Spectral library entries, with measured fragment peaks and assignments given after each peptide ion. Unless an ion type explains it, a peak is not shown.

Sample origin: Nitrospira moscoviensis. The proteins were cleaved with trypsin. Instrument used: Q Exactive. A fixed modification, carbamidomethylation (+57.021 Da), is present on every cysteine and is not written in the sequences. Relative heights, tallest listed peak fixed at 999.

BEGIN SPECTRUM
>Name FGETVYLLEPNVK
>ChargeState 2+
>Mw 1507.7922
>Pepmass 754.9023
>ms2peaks
(120.080,349)(immonium F) (129.102,176)(y1-18)
(136.075,269)(immonium Y) (205.096,270)(b2)
(212.102,231)(internal PN) (231.096,144)(internal ET)
(246.180,117)(y2) (277.154,84)(internal YL)
(311.169,150)(internal PNV) (334.138,121)(b3)
(417.175,184)(b4-18) (435.186,104)(b4)
(457.274,999)(y4) (568.305,105)(y5-18)
(586.318,138)(y5) (679.302,103)(b6-18)
(812.476,208)(y7)
END SPECTRUM
Reliability: 0.99

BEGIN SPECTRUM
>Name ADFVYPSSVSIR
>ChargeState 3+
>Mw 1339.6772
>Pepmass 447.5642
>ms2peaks
(120.080,999)(immonium F) (136.075,696)(immonium Y)
(159.075,204)(a2) (175.118,432)(y1)
(187.071,127)(b2) (288.201,129)(y2)
(334.136,210)(b3) (375.233,160)(y3)
(727.403,131)(y7-18) (745.411,121)(y7)
END SPECTRUM
Reliability: 0.99

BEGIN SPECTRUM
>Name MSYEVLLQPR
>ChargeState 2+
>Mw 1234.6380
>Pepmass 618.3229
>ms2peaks
(86.097,827)(immonium L/I) (101.071,128)(immonium Q)
(104.053,437)(immonium M) (136.075,999)(immonium Y)
(175.118,424)(y1) (191.084,255)(a2)
(213.159,99)(internal VL) (219.078,221)(b2)
(223.106,141)(internal SY-28) (251.100,132)(internal SY)
(255.143,373)(y2-17) (265.118,127)(internal YE-28)
(272.169,811)(y2) (293.110,246)(internal YE)
(364.129,171)(b3-18) (380.143,95)(internal SYE)
(513.312,309)(y4) (609.323,100)(precursor-18^2)
(626.398,502)(y5) (725.462,487)(y6)
(854.501,312)(y7)
END SPECTRUM
Reliability: 0.99